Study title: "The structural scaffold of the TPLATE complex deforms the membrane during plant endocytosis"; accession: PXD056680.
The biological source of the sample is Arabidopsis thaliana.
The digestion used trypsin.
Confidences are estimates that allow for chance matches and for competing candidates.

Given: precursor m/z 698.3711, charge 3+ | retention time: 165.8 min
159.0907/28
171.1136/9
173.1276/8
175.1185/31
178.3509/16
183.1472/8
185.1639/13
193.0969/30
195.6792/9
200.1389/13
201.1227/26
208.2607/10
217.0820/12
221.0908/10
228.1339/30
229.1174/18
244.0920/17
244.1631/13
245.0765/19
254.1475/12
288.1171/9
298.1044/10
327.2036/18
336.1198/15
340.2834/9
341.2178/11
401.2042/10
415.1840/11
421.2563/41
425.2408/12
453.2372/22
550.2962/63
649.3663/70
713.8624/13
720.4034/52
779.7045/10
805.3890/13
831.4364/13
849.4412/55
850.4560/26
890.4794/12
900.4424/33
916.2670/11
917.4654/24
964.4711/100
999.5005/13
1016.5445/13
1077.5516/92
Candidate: GYDQLLNLVLDEAVEFVR
Posterior probability: 0.99
Next best: none
Error: +3.5 ppm
Explained intensity: 75%
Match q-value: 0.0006
Measured neutral mass: 2092.091 Da
Fragment ions: y8+ = 964.4711 | y9+ = 1077.5516 | y5+ = 649.3663 | y4+ = 550.2962 | y7+ = 849.4412 | y6+ = 720.4034 | y3+ = 421.2563 | b8-NH3+ = 900.4424 | y1+ = 175.1185 | a2+ = 193.0969 | int. LN = 228.1339 | int. LD-CO = 201.1227 | b8+ = 917.4654 | int. DE = 245.0765 | int. NLV = 327.2036 | int. LD = 229.1174 | int. DQ = 244.0920 | b3+ = 336.1198 | b9-NH3+ = 999.5005 | int. LN-CO = 200.1389 | y7-H2O+ = 831.4364 | b9+ = 1016.5445 | int. DE-CO = 217.0820 | int. LLN = 341.2178 | int. DEAV = 415.1840 | b2+ = 221.0908 | int. AV = 171.1136